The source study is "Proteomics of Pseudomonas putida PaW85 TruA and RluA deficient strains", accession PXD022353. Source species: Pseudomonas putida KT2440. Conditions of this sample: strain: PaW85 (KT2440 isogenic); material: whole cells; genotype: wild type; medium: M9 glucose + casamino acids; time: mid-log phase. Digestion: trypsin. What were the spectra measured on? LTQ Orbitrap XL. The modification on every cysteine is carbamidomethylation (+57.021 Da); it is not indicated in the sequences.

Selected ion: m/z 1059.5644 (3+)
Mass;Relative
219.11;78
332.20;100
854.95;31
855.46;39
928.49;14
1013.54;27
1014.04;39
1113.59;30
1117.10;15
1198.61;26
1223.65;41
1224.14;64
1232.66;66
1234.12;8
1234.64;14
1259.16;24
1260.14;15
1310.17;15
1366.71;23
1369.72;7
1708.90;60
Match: FALLNTAGYSLGLFPLEHPLSVYGANNLGK (0.90)
Molecular formula: C149H226N36O41; Matched intensity: 79%; Bonds covered: 11 of 29; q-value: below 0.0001; Protein: Chromosome partitioning protein ParA (PP_0693, Q88Q05); Position in protein: 11-40; Observed mass: 3175.671 Da
Fragment ions: y12 1232.66; y13 1369.72; y16 1708.90; y16^2+ 854.95; y17^2+ 928.49; y19^2+ 1013.54; y21^2+ 1113.59; y23^2+ 1223.65; y24^2+ 1259.16; y26^2+ 1366.71; b2 219.11; b3 332.20; y16^2+ isotope 855.46; y19^2+ isotope 1014.04